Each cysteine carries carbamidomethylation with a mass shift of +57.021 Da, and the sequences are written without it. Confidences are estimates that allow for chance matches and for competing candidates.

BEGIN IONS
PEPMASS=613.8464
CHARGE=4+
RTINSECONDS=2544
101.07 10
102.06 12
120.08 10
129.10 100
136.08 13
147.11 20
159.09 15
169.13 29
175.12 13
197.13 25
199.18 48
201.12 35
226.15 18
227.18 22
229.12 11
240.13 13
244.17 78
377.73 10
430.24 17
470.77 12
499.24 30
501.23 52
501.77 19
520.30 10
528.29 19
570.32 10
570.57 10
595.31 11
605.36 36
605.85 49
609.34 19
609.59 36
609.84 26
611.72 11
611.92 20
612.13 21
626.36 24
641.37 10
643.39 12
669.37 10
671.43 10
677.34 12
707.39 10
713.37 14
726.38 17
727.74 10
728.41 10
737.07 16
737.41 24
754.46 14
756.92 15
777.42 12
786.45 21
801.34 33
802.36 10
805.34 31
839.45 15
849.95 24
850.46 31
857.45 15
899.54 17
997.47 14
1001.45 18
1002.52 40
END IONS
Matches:
* LIRNEKGEVEQEKLDKIWPK	0.99
Modifications: none
Theoretical neutral mass: 2451.3486 Da
Share of listed intensity explained: 52%
Source protein: Plasma membrane calcium-transporting ATPase 4 (ATP2B4, P23634)
Protein positions: 730-749
Observed mass: 2451.356 Da
Order not fixed by the main ion series: R3-E5, G7-E8, E10-E12, K16-I17
Peaks accounted for: 101.07 Imm-Q; 102.06 Imm-E; 129.10 y1-H2O; 147.11 y1; 159.09 Imm-W; 199.18 a2; 226.15 y2-H2O; 227.18 b2; 244.17 y2; 377.73 b6^2; 430.24 y3; 470.77 b8^2; 520.30 b9^2; 528.29 int(RNEK); 570.32 y9-NH3^2; 609.34 p-H2O^4; 609.59 p-NH3^4; 609.84 p-NH3^4+i; 626.36 b5; 671.43 y5; 707.39 y11^2; 713.37 b12^2; 737.07 b18^3; 737.41 b18^3+i; 754.46 b6; 756.92 y12^2; 777.42 b13^2; 786.45 y6; 849.95 y14^2; 850.46 y14^2+i; 899.54 y7

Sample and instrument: Sample species: Homo sapiens. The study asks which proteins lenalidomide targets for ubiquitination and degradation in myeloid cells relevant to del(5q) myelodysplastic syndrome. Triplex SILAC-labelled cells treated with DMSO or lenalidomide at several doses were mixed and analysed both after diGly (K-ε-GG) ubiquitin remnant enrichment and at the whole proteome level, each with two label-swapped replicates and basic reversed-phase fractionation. Sample conditions: extract: whole proteome; method: triplex SILAC (light/medium/heavy), basic reversed-phase fractionation, Q Exactive; silac mix: light DMSO, medium lenalidomide 1 uM, heavy lenalidomide 10 uM; fraction: 10. The digesting enzyme was trypsin. Peptide fragmentation: HCD.